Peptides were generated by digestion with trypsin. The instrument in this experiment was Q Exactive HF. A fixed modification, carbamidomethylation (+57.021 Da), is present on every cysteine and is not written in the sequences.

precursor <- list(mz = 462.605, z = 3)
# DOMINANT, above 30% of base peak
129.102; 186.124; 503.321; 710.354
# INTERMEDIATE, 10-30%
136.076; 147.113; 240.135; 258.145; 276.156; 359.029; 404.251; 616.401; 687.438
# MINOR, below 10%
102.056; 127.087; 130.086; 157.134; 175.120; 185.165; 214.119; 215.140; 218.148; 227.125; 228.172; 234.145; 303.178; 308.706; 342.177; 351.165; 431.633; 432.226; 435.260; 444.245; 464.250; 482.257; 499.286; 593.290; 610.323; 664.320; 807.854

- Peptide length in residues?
  Length: 12 residues.

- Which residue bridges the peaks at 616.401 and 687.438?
  Here the gap is 71.037, a match for alanine (A) with its residue mass of 71.037.

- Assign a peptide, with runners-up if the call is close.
  EKLEQAAIVKEK (confidence 99%)

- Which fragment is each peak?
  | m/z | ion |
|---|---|
| 102.056 | a1 |
| 129.102 | y1-H2O |
| 130.086 | y1-NH3 |
| 147.113 | y1 |
| 228.172 | internal-VK |
| 240.135 | b2-H2O |
| 258.145 | b2 |
| 276.156 | y2 |
| 308.706 | y5 2+ |
| 404.251 | y3 |
| 435.260 | y8-NH3 2+ |
| 482.257 | b4-H2O |
| 499.286 | y9-H2O 2+ |
| 503.321 | y4 |
| 610.323 | b5-H2O |
| 616.401 | y5 |
| 687.438 | y6 |

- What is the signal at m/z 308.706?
  The signal at m/z 308.706 is annotated y5 2+: the last 5 residues (IVKEK), charge 2+.

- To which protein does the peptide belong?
  Peptidyl-prolyl cis-trans isomerase FKBP5 (FKBP5, Q13451), residues 263 to 274.

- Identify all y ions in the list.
  y1, y2, y3, y4, y5 and y6.